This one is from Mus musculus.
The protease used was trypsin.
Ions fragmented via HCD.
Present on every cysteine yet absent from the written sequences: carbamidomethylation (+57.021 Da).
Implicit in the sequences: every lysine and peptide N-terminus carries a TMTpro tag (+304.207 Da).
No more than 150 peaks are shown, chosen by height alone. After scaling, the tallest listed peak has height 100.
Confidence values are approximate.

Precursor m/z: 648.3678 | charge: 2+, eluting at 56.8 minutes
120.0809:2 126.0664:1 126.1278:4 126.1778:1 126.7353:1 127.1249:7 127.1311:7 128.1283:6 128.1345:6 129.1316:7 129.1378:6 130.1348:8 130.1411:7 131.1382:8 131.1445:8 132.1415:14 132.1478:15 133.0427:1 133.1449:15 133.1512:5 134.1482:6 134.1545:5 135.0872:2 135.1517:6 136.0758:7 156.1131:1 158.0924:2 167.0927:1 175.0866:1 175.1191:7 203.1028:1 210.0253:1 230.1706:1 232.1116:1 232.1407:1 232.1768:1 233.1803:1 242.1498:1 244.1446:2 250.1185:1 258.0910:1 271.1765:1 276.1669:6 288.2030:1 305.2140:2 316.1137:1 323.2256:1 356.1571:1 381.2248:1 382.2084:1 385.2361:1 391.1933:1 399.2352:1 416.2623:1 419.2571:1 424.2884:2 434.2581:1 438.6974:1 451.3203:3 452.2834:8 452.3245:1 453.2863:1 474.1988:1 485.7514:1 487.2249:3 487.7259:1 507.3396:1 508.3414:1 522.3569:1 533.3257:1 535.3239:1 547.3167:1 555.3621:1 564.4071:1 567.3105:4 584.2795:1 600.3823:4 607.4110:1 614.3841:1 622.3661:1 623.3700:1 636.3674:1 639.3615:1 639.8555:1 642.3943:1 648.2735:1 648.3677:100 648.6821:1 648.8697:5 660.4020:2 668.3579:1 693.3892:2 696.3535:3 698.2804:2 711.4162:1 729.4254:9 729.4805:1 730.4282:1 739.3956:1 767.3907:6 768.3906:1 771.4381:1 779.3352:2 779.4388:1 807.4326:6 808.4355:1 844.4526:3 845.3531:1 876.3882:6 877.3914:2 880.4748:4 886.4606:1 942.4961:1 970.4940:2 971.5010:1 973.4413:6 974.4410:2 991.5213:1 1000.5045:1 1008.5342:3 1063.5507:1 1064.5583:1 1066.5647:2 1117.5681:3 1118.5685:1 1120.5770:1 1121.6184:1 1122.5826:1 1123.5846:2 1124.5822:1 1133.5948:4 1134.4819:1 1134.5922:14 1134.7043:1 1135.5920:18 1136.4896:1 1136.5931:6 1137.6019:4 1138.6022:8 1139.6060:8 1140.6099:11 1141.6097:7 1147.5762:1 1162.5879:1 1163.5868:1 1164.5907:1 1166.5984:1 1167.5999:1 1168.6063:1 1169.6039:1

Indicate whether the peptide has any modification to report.
No, nothing to report.

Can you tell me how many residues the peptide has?
8 residues.

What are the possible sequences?
FDEAIQLR, near certain, 99%

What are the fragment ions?
* 120.0809 = F immonium
* 126.1278 = reporter ion
* 127.1249 = reporter ion
* 127.1311 = reporter ion
* 128.1283 = reporter ion
* 128.1345 = reporter ion
* 129.1316 = reporter ion
* 129.1378 = reporter ion
* 130.1348 = reporter ion
* 130.1411 = reporter ion
* 131.1382 = reporter ion
* 131.1445 = reporter ion
* 132.1415 = reporter ion
* 132.1478 = reporter ion
* 133.1449 = reporter ion
* 133.1512 = reporter ion
* 134.1482 = reporter ion
* 134.1545 = reporter ion
* 135.1517 = reporter ion
* 158.0924 = y1-NH3+
* 175.1191 = y1+
* 271.1765 = y2-NH3+
* 288.2030 = y2+
* 305.2140 = cleaved tag
* 316.1137 = int(DEA)
* 399.2352 = y3-NH3+
* 416.2623 = y3+
* 424.2884 = a1+
* 452.2834 = b1+
* 453.2863 = b1+ 13C
* 567.3105 = b2+
* 600.3823 = y5+
* 639.3615 = parent-H2O++
* 639.8555 = parent-NH3++
* 648.3677 = parent++
* 648.8697 = parent++ 13C
* 668.3579 = a3+
* 696.3535 = b3+
* 711.4162 = y6-H2O+
* 729.4254 = y6+
* 730.4282 = y6+ 13C
* 739.3956 = a4+
* 767.3907 = b4+
* 768.3906 = b4+ 13C
* 844.4526 = y7+
* 880.4748 = b5+
* 1008.5342 = b6+
* 1121.6184 = b7+

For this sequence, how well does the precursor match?
The m/z should be 648.3676 in theory, so the error is +0.4 ppm.